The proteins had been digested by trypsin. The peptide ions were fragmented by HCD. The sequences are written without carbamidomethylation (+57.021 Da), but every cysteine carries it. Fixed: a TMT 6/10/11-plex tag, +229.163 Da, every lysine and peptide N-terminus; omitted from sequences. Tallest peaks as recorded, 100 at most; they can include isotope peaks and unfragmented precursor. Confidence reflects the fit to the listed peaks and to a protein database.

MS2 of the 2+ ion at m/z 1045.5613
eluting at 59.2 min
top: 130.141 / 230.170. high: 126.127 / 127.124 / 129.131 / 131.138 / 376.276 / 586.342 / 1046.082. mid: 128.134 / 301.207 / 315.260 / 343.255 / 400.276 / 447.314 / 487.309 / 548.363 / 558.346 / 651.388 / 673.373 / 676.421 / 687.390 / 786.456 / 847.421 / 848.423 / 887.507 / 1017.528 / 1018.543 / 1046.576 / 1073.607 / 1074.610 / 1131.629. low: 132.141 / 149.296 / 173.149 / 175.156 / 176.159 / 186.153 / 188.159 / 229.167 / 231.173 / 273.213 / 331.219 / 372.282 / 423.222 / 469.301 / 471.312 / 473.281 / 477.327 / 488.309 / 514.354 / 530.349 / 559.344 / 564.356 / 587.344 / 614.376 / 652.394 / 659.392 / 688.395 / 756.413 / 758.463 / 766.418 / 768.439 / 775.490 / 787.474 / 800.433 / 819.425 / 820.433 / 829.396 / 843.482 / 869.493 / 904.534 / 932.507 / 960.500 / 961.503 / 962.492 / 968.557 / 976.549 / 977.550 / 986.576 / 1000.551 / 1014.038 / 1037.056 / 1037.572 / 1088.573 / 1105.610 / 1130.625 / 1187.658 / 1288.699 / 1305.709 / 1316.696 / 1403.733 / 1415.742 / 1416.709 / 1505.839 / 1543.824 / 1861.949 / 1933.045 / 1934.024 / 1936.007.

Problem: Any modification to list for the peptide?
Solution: None to report.

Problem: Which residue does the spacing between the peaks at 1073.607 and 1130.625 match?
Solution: The difference is 57.018, which corresponds to glycine (G), residue mass 57.021.

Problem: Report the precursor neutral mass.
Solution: The m/z less the proton mass (1.00728), all multiplied by 2, is 2089.108 Da.

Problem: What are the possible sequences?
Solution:
- AVSAECLGPPLDSSTK, 0.99

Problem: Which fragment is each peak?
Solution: 126.127 [reporter ion] | 127.124 [reporter ion] | 128.134 [reporter ion] | 129.131 [reporter ion] | 130.141 [reporter ion] | 131.138 [reporter ion] | 132.141 [reporter ion 13C] | 230.170 [whole tag] | 231.173 [whole tag 13C] | 273.213 [a1] | 301.207 [b1] | 372.282 [a2] | 376.276 [y1] | 400.276 [b2] | 423.222 [int(PPLD)] | 469.301 [b3-H2O] | 477.327 [y2] | 487.309 [b3] | 488.309 [b3 13C] | 530.349 [a4] | 558.346 [b4] | 559.344 [b4 13C] | 564.356 [y3] | 651.388 [y4] | 652.394 [y4 13C] | 659.392 [a5] | 687.390 [b5] | 688.395 [b5 13C] | 766.418 [y5] | 819.425 [a6] | 820.433 [a6 13C] | 847.421 [b6] | 848.423 [b6 13C] | 932.507 [a7] | 960.500 [b7] | 961.503 [b7 13C] | 976.549 [y7] | 977.550 [y7 13C] | 1017.528 [b8] | 1037.056 [precursor-NH3^2+] | 1073.607 [y8] | 1074.610 [y8 13C] | 1130.625 [y9] | 1131.629 [y9 13C] | 1403.733 [y11]